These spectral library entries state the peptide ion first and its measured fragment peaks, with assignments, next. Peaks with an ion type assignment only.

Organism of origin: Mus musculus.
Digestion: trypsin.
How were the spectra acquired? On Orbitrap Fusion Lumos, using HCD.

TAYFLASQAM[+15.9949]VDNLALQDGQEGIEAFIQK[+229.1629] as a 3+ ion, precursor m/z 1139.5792
120.0808 16 imm. F
136.0756 35 imm. Y
173.0921 9 b(2)
186.0872 7 internal GQ
230.1701 34 tag ion
233.1648 8 internal FL-CO
242.1497 7 internal LQ
244.0928 9 internal QD
261.1598 6 internal FL
283.1440 11 internal YF-CO
301.1145 9 internal QDG
311.1392 11 internal YF
315.1301 7 internal GQE
336.1558 26 b(3)
343.1611 6 internal DNL
376.2760 73 y(1)
382.1765 8 internal AYF
414.1986 8 internal DNLA
434.1710 6 internal SQAM[+15.9949]
455.2291 8 a(4)
465.2135 7 b(4)-H2O
483.2242 13 b(4)
486.3248 7 y(2)-H2O
487.3083 20 y(2)-NH3
504.3349 100 y(2)
568.3129 6 a(5)
578.2979 12 b(5)-H2O
596.3074 14 b(5)
617.4189 80 y(3)
649.3347 11 b(6)-H2O
667.3450 11 b(6)
764.4874 75 y(4)
835.5247 68 y(5)
864.4262 7 b(8)-H2O
882.4343 8 b(8)
946.5560 14 y(6)-H2O
953.4724 13 b(9)
964.5669 91 y(6)
1077.6514 15 y(7)
1134.6721 58 y(8)
1245.7028 8 y(9)-H2O
1263.7150 28 y(9)
1448.7965 14 y(11)
1563.8232 12 y(12)
Match confidence: very high, 99%

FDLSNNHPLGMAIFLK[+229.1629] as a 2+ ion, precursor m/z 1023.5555
120.0807 9 imm. F
183.1491 11 internal PL-CO
201.1232 6 internal LS
202.0822 5 internal SN
211.1439 7 internal PL
224.1142 4 internal NH-CO
230.1700 52 tag ion
235.1188 8 internal HP
252.1090 6 internal NH
263.1025 10 b(2)
268.1655 12 internal PLG
376.2757 58 y(1)
399.2063 8 internal PLGM
453.1840 4 internal SNNH
463.2189 5 b(4)
470.2432 20 internal PLGMA
489.3597 32 y(2)
583.3267 11 internal PLGMAI
636.4279 60 y(3)
674.2781 6 b(6)-NH3
691.3044 6 b(6)
749.5121 29 y(4)
800.3683 26 a(7)
810.3528 4 b(7)-H2O
811.3359 9 b(7)-NH3
820.5489 24 y(5)
828.3627 20 b(7)
951.5901 10 y(6)
1008.6103 44 y(7)
1095.5197 5 b(10)
1121.6942 18 y(8)
1218.7471 100 y(9)
1297.5967 4 b(12)
Match confidence: very high, 99%

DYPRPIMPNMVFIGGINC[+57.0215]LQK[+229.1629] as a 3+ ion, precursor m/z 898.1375
120.0807 28 imm. F
136.0757 6 imm. Y
212.1029 25 internal PN
228.1342 11 internal IN
230.1700 41 tag ion
251.1026 14 a(2)
275.0809 8 internal NC[+57.0215]
343.1434 17 internal MPN
376.2758 66 y(1)
388.1653 6 internal INC[+57.0215]
487.3081 15 y(2)-NH3
504.3346 54 y(2)
532.2515 6 b(4)
542.7665 8 b(9)^2
595.3383 7 internal PRPIM
608.2866 13 b(10)^2
617.4186 36 y(3)
742.3885 10 b(6)
777.4492 28 y(4)
845.4339 15 a(7)
873.4286 61 b(7)
874.4650 9 y(5)-NH3
891.4915 56 y(5)
967.5077 6 y(15)-NH3^2
1004.5746 6 y(6)
1056.5292 15 a(9)
1061.5975 20 y(7)
1084.5240 100 b(9)
1101.5906 8 y(8)-NH3
1118.6184 69 y(8)
1187.5698 45 a(10)
1215.5638 54 b(10)
1231.7018 20 y(9)
1286.6384 46 a(11)
1314.6344 26 b(11)
1378.7709 17 y(10)
1433.7054 34 a(12)
1461.7017 20 b(12)
1546.7897 20 a(13)
1574.7850 5 b(13)
1660.8312 5 a(15)
1688.8291 9 b(15)
Match confidence: very high, 99%